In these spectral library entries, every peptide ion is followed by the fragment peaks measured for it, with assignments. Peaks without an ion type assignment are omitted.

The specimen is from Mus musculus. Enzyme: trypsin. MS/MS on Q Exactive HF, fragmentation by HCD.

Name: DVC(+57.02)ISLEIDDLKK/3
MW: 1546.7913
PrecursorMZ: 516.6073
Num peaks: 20
129.10 68 y1-H2O+
130.09 15 y1-NH3+
133.04 21 imm C(cam)
147.11 19 y1+
187.11 100 a2+
215.10 7 b2+
275.21 8 y2+
330.17 9 internal SLE
343.14 8 internal C(+57.02)IS-H2O
344.15 9 internal IDD
361.15 5 internal C(+57.02)IS
375.13 7 b3+
388.29 11 y3+
503.32 11 y4+
618.35 13 y5+
731.43 12 y6+
842.46 6 y7-H2O+
860.47 14 y7+
973.55 4 y8+
1060.59 15 y9+
Certainty: very high, 99%